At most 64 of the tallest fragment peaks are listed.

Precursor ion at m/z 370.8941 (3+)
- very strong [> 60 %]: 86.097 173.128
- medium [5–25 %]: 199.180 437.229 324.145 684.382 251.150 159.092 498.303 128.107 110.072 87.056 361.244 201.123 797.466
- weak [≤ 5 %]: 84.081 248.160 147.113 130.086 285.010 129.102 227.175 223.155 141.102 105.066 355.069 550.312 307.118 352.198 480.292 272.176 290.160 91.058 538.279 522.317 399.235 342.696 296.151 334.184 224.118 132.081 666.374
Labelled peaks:
y(1) +K: 147.113
y(2) +T: 248.160
y(3) +L: 361.244
y(4) +H: 498.303
y(5) +W: 684.382
y(5) 2+: 342.696
y(6) +L: 797.466
y(6) 2+: 399.235
b(2) +SI: 201.123
y(1)-H2O: 129.102
y(1)-NH3: 130.086
y(4)-H2O: 480.292
y(5)-H2O: 666.374
y(5)-NH3 2+: 334.184
a(2): 173.128
II-CO internal: 199.180
HL-CO internal: 223.155
II internal: 227.175
HL internal: 251.150
WH-CO internal: 296.151
WH internal: 324.145
HLT internal: 352.198
LWH internal: 437.229
WHLT internal: 538.279
ILWH internal: 550.312
Imm-K-NH3: 84.081
Imm-L/I: 86.097
Imm-H: 110.072
Imm-W: 159.092
First choice: SIILWHLTK [99%]
PTMs: none | Matched intensity: 90% | Bonds covered: 7 of 8 | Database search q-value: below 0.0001 | Neutral mass: 1109.660 Da

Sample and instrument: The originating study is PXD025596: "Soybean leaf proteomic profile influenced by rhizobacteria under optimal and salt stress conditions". Material from Glycine max was analysed. Proteins were subjected to digestion with trypsin. Instrument used: Q Exactive HF.